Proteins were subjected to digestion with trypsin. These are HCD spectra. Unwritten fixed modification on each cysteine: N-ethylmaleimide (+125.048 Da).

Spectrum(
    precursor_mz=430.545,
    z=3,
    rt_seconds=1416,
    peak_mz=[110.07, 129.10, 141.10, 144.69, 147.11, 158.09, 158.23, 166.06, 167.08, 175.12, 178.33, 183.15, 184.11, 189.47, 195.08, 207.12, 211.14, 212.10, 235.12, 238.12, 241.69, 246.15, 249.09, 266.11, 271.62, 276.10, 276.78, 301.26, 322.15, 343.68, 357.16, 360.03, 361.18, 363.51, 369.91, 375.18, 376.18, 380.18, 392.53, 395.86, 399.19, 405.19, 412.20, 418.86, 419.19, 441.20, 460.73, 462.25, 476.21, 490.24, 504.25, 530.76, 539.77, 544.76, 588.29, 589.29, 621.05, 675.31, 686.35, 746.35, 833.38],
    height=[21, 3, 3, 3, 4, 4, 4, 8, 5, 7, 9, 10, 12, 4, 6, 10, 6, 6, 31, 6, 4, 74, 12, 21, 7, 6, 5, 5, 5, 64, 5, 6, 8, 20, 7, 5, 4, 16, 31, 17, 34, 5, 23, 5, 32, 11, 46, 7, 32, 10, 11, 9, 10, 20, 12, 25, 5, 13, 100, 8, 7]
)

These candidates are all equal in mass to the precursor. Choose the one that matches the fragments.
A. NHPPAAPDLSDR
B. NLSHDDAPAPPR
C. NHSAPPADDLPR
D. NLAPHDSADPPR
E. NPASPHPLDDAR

E, peptide NPASPHPLDDAR.

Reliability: 99%
Annotation: y6 686.35, y2 246.15, y6(2+) 343.68, y8(2+) 460.73, y4 476.21, y11(3+) 392.53, PH internal 235.12, y5 589.29, y7(2+) 412.20, H immonium 110.07, b3-NH3 266.11, PHPLDD internal 675.31, y11(2+) 588.29, a2 184.11, PLDD internal 441.20, y9(2+) 504.25, PASPH internal 490.24, PL-CO internal 183.15, PH-CO internal 207.12, y10(2+) 539.77, y10-H2O(2+) 530.76, y3 361.18, y1 175.12, b2 212.10, b2-NH3 195.08, PL internal 211.14, SPH internal 322.15, y1-NH3 158.09